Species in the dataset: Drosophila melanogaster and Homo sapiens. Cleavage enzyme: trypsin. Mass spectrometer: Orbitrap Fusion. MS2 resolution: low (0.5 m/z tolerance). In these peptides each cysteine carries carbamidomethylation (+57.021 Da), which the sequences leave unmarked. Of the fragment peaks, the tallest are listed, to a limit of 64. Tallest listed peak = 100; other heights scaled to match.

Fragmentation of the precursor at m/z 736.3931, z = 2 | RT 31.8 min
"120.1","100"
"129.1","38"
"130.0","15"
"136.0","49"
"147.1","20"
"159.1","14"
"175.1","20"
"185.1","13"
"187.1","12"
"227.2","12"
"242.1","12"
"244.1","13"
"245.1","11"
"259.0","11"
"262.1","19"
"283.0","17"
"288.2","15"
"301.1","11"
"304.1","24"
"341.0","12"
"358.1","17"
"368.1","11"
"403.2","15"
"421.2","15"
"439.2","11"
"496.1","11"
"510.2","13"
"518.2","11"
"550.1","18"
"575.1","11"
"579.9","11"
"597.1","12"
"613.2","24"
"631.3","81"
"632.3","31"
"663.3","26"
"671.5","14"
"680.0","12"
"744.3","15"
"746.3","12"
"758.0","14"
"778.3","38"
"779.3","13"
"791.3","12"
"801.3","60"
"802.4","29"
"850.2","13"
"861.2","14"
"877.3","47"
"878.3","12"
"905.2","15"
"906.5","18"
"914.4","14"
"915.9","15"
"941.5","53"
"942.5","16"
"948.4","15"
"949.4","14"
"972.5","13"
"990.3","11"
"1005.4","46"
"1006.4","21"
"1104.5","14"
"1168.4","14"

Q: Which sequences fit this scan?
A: VGFYGM(ox)GLPLFVR 99%

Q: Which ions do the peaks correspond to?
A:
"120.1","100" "F immonium"
"129.1","38" "a2"
"130.0","15" "n/a"
"136.0","49" "Y immonium"
"147.1","20" "n/a"
"159.1","14" "n/a"
"175.1","20" "y1"
"185.1","13" "n/a"
"187.1","12" "n/a"
"227.2","12" "n/a"
"242.1","12" "n/a"
"244.1","13" "n/a"
"245.1","11" "n/a"
"259.0","11" "n/a"
"262.1","19" "n/a"
"283.0","17" "n/a"
"288.2","15" "n/a"
"301.1","11" "n/a"
"304.1","24" "b3"
"341.0","12" "n/a"
"358.1","17" "n/a"
"368.1","11" "n/a"
"403.2","15" "y3-H2O"
"421.2","15" "y3"
"439.2","11" "a4"
"496.1","11" "a5"
"510.2","13" "n/a"
"518.2","11" "n/a"
"550.1","18" "n/a"
"575.1","11" "n/a"
"579.9","11" "n/a"
"597.1","12" "n/a"
"613.2","24" "y5-H2O"
"631.3","81" "y5"
"632.3","31" "y5 isotope"
"663.3","26" "n/a"
"671.5","14" "n/a"
"680.0","12" "n/a"
"744.3","15" "y6"
"746.3","12" "n/a"
"758.0","14" "n/a"
"778.3","38" "n/a"
"779.3","13" "n/a"
"791.3","12" "n/a"
"801.3","60" "y7"
"802.4","29" "y7 isotope"
"850.2","13" "n/a"
"861.2","14" "n/a"
"877.3","47" "n/a"
"878.3","12" "n/a"
"905.2","15" "n/a"
"906.5","18" "n/a"
"914.4","14" "n/a"
"915.9","15" "n/a"
"941.5","53" "n/a"
"942.5","16" "n/a"
"948.4","15" "y8"
"949.4","14" "n/a"
"972.5","13" "n/a"
"990.3","11" "n/a"
"1005.4","46" "y9"
"1006.4","21" "y9 isotope"
"1104.5","14" "n/a"
"1168.4","14" "y10"

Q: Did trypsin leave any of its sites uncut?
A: It has none.

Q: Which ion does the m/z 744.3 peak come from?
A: Peak at m/z 744.3, assigned y6: the last 6 residues (LPLFVR), charge 1+.

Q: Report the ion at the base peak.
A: Assignment for m/z 120.1: F immonium, i.e. the immonium ion of phenylalanine.

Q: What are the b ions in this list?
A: b3.